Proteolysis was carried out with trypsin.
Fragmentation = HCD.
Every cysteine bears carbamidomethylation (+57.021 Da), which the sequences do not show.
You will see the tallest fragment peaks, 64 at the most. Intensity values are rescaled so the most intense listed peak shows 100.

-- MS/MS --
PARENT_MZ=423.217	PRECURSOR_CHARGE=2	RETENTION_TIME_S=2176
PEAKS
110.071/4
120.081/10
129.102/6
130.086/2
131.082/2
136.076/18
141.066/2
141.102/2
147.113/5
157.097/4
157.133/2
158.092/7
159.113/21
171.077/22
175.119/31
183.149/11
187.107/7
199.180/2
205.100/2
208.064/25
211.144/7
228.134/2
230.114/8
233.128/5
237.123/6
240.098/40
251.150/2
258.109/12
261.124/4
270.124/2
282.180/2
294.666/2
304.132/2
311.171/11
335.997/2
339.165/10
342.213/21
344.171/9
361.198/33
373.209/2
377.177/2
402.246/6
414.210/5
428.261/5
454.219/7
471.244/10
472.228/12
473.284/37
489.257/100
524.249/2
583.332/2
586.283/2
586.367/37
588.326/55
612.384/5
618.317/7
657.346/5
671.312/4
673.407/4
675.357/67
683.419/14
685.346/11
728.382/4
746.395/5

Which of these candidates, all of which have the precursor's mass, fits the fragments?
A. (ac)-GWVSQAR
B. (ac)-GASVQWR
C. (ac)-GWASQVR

It is B, (ac)-GASVQWR. A count of matched b and y ions gives 4 for A, 10 for B and 4 for C.

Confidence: very strong
What each peak is: {"y(1)-NH3": 158.092, "internal-SV-CO": 159.113, "b(2)": 171.077, "y(1)": 175.119, "internal-SV": 187.107, "internal-VQ": 228.134, "a(3)": 230.114, "b(3)-H2O": 240.098, "b(3)": 258.109, "y(4)^2+": 294.666, "b(4)-H2O": 339.165, "y(2)-NH3": 344.171, "y(2)": 361.198, "precursor-H2O^2+": 414.210, "y(3)-H2O": 471.244, "y(3)-NH3": 472.228, "y(3)": 489.257, "y(4)": 588.326, "y(5)-H2O": 657.346, "b(6)": 671.312, "y(5)": 675.357, "y(6)-H2O": 728.382, "y(6)": 746.395}